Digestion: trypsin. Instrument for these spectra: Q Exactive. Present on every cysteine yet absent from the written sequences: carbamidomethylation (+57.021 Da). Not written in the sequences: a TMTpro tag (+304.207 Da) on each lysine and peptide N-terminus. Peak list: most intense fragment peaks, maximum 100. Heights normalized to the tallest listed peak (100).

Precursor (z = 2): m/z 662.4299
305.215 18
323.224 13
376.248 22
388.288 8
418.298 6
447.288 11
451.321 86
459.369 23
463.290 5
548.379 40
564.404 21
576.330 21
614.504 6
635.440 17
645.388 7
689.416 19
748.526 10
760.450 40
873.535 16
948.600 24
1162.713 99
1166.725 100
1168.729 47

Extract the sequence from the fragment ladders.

The neutral mass of the precursor (m/z 662.4299, 2+) is 1322.845 Da.

The y ladder begins at 19.018 (water plus a proton) and is read from the C-terminus:
y1 451.321: +432.303 = K(+304.21)
y2 564.404: +113.083 = L/I
y3 635.440: +71.036 = A
y4 748.526: +113.086 = L/I
y6 948.600: +200.074 = a gap that may be A + E (this step gives no order)
Final y -> MH+: 375.25 = A with the terminal +304.21

The b ions, taken from the N-terminus, build up from a proton (1.007):
b1 376.248: +375.241 = A with the terminal +304.21
b2 447.288: +71.040 = A
b3 576.330: +129.042 = E
b4 689.416: +113.086 = L/I
b5 760.450: +71.034 = A
b6 873.535: +113.085 = L/I
(MH+ - H2O) less the final b ion: 432.31 = K(+304.21)

The peptide assignment is AAELALK, for which the calculated mass is 1322.842 Da. The ladders do not distinguish L from I.

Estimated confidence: very strong
Ion assignments:
305.215: intact tag
376.248: b1
447.288: b2
451.321: y1
564.404: y2
576.330: b3
635.440: y3
689.416: b4
748.526: y4
760.450: b5
873.535: b6
948.600: y6